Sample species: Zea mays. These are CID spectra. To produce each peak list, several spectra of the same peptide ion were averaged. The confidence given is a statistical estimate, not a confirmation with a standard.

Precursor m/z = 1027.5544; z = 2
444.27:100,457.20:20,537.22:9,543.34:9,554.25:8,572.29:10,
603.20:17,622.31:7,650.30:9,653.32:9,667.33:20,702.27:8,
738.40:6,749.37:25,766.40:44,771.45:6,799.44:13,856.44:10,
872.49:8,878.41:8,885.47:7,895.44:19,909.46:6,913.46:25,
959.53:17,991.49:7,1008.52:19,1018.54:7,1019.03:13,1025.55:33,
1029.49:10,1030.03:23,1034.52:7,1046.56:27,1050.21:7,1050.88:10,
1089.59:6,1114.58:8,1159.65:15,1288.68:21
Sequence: LDNNPLVEISSTDLVPLSK (confident)
Modified residues: none
Calculated mass: 2053.0943 Da
Matched intensity: 68%
Bonds covered: 11 of 18
Order not fixed by the main ion series: L1-N4, D13-L14, P16-K19
Peak assignments:
y4 444.27
b4 457.20
b5-NH3 537.22
y5 543.34
b5 554.25
b6-NH3 650.30
b6 667.33
a7 738.40
b7-NH3 749.37
b7 766.40
y7 771.45
y15^2+ 799.44
y8 872.49
b8-NH3 878.41
b8 895.44
y9 959.53
b9-NH3 991.49
b9 1008.52
precursor-H2O^2+ 1018.54
precursor-NH3^2+ 1019.03
y10 1046.56
y11 1159.65
y12 1288.68